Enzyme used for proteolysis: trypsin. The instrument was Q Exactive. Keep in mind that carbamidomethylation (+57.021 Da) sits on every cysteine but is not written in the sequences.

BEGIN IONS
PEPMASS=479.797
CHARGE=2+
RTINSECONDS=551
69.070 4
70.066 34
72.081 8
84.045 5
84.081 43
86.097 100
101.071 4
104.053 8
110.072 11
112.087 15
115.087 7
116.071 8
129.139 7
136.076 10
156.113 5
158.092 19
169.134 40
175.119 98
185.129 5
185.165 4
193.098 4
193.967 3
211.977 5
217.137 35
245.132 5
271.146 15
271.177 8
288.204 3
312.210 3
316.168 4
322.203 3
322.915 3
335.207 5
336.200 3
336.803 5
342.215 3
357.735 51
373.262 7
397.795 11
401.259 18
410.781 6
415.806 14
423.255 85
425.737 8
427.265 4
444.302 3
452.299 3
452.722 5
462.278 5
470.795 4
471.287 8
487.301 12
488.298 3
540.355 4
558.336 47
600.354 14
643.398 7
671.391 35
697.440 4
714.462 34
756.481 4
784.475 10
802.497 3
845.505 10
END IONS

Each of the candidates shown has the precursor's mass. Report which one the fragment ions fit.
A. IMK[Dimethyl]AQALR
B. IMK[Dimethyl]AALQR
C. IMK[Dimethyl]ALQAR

It's A: IMK[Dimethyl]AQALR. Ion types: b and y; matched: 14 for A, 10 for B and 10 for C.

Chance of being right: 90%
Assigned peaks: 175.119 (y1); 288.204 (y2); 487.301 (y4); 558.336 (y5); 714.462 (y6); 357.735 (y6++); 845.505 (y7); 423.255 (y7++); 245.132 (b2); 401.259 (b3); 600.354 (b5); 671.391 (b6); 336.200 (b6++); 784.475 (b7); 158.092 (y1-NH3); 271.177 (y2-NH3); 342.215 (y3-NH3); 697.440 (y6-NH3); 217.137 (a2); 373.262 (a3); 643.398 (a6); 756.481 (a7); 470.795 (prec-H2O++); 471.287 (prec-NH3++); 185.129 (int. AL); 427.265 (int. K[Dimethyl]AQA); 84.045 (Q-NH3 immonium); 86.097 (L/I immonium); 101.071 (Q immonium); 104.053 (M immonium); 112.087 (R-NH3 immonium)